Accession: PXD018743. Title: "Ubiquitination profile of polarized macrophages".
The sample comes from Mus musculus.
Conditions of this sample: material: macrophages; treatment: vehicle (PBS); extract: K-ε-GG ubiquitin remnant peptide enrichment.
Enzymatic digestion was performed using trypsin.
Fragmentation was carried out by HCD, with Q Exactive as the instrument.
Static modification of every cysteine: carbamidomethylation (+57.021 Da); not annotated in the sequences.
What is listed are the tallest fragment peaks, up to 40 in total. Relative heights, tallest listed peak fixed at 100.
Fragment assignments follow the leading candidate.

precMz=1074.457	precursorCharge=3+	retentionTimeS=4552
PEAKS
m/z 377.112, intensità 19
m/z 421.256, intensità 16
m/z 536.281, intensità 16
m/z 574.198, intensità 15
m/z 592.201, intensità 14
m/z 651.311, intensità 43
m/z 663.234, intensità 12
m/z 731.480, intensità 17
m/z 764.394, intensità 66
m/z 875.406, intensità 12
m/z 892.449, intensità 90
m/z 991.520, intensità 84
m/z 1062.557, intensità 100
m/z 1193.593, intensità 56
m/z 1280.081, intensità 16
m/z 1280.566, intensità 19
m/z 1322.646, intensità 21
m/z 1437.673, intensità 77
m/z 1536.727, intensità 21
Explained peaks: 421.256 = y3+, 536.281 = y4+, 651.311 = y5+, 764.394 = y6+, 892.449 = y7+, 991.520 = y8+, 1062.557 = y9+, 1193.593 = y10+, 1322.646 = y11+, 1437.673 = y12+, 1536.727 = y13+, 1280.081 = y21++, 377.112 = b3+, 592.201 = b5+, 663.234 = b6+, 574.198 = b5-H2O+
Top candidate: SECSQASCTESK(+114.04)SEVDEMAVQLDDVFR
Assignment confidence: 99%
Lower-ranked matches: none
Mods: a diglycine remnant of ubiquitin on K12 | Calculated monoisotopic mass: 3220.3595 Da | Protein: MORC family CW-type zinc finger protein 3 (Morc3, F7BJB9) | Residues: 798-824 | Taxon: Mus musculus